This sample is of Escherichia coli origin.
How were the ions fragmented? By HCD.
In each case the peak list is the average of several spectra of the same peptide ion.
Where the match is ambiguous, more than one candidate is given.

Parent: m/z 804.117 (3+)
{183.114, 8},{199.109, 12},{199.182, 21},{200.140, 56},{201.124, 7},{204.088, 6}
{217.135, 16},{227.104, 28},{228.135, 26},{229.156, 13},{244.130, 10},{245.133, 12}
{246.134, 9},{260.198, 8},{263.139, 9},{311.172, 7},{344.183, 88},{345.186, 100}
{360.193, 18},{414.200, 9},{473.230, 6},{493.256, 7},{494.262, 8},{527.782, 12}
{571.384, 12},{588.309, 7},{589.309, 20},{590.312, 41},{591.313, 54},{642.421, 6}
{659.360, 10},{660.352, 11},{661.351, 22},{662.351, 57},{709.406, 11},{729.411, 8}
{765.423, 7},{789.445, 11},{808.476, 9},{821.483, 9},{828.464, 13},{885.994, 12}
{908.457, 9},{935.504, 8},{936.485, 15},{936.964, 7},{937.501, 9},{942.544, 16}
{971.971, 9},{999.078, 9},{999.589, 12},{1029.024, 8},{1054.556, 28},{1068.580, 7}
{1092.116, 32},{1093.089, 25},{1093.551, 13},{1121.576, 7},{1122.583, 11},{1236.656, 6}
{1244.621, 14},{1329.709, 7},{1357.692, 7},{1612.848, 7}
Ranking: {"NIGEILELAGC[+57.0215]DRLTIAPTLLK": "90%"}
Modified residues: carbamidomethylation on C11
Calculated mass: 2409.3301 Da
Share of listed intensity explained: 22%
Bond coverage: 10 of 21
Order taken from the database: N1-I2, L8-A9, G10-I16, P18-L20, L21-K22
Fragment matches: 200.14 = a2, 228.14 = b2, 229.16 = y4-NH3++, 260.20 = y2, 414.20 = b4, 571.38 = y5, 642.42 = y6, 709.41 = y19+++, 729.41 = y13++, 821.48 = y15++, 885.99 = y16++, 942.54 = y17++, 999.08 = y18++, 999.59 = y18++ iso1, 1092.12 = y20++